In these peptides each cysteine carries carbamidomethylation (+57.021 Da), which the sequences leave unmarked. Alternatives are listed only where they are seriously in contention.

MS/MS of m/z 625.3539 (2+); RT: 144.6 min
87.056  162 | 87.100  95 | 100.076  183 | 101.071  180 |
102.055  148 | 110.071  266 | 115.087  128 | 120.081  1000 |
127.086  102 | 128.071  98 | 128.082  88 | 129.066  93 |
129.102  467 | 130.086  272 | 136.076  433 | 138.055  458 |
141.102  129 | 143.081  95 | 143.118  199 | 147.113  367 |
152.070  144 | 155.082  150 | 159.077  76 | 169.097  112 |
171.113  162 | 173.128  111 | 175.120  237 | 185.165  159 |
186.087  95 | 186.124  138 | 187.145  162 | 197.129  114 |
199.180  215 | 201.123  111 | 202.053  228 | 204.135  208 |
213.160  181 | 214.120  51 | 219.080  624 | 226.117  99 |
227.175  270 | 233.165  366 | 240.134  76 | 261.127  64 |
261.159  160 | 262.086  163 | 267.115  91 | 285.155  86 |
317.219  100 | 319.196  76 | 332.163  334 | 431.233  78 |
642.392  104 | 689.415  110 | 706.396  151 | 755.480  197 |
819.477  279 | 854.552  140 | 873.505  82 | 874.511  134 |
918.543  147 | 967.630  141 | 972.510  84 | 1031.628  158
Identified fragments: 155.082 b2-CH4SO+, 175.120 y1+, 219.080 b2+, 332.163 b3+, 431.233 b4+, 642.392 y6-CH4SO+, 706.396 y6+, 755.480 y7-CH4SO+, 819.477 y7+, 854.552 y8-CH4SO+, 918.543 y8+, 967.630 y9-CH4SO+, 1031.628 y9+
Best candidate: AM(ox)LVLAM(ox)VLTR
P(correct): 0.99
Also possible: none in contention
Theoretical neutral mass: 1248.6934 Da; Intensity explained: 23%; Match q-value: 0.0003; Taxon: Taeniopygia guttata; Measured neutral mass: 1248.693 Da; Residues whose order the peaks leave open: A1-M2, A6-T10

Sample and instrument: The sample was sourced from Taeniopygia guttata. Sample conditions: run type: fraction series; extract: RIPA buffer protein extract, SDS-PAGE in-gel tryptic digest. Enzyme: trypsin. Acquisition: HCD on Q Exactive.